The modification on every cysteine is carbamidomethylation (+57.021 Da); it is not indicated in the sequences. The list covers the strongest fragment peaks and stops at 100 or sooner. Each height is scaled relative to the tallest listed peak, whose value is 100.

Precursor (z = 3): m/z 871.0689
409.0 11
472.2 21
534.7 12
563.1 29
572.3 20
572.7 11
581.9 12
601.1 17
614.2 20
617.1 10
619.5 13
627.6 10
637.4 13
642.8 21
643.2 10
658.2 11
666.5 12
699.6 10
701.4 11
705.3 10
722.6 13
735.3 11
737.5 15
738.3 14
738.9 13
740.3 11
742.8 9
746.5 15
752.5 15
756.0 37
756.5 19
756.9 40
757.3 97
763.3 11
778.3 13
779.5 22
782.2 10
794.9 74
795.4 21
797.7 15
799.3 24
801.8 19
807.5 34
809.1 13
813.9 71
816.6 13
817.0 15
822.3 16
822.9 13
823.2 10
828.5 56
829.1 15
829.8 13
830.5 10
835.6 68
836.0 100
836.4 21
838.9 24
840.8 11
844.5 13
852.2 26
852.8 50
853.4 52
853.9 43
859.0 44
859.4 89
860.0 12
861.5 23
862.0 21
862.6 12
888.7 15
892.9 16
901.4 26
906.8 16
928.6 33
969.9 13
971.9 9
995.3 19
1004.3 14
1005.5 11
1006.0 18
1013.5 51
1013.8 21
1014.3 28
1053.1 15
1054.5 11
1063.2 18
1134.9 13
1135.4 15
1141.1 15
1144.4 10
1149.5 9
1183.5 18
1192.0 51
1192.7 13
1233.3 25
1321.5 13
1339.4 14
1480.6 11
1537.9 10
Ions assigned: y4 472.2, y8 799.3, y9 +E 928.6, y15 2+ 779.5, y17 2+ +DE 901.4, y18 2+ +H 969.9, y20 2+ +VS 1063.2, y22 3+ +GS 757.3, y23 2+ +N 1192.0, y24 3+ +V 828.5, b10 1054.5, b15 2+ 778.3, b17 2+ +KE 906.8, b11-H2O 1149.5, y19 2+ or b19 2+ 1013.5
Putative IDs:
1) EVNGSVSHDEIGDESKEVNGGSTHK [99%]
Mods: none; Precursor mass error: +2.1 ppm; Share of listed intensity explained: 21%; Backbone bonds with an ion: 11 of 24; Order not fixed by the main ion series: G4-S5, V6-S7, D9-E10, I11-S15, V18-G21, S22-K25

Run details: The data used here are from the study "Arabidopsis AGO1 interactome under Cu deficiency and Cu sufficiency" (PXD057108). This one is from Arabidopsis thaliana. The sample: strain: Col-0; material: seedlings; time: 12 days growth; extract: Strep-Tactin affinity purification of TST-AGO1 complexes. The proteins underwent trypsin digestion. Fragmentation by CID; spectra measured on Orbitrap Fusion. MS2 resolution: low (0.5 m/z tolerance).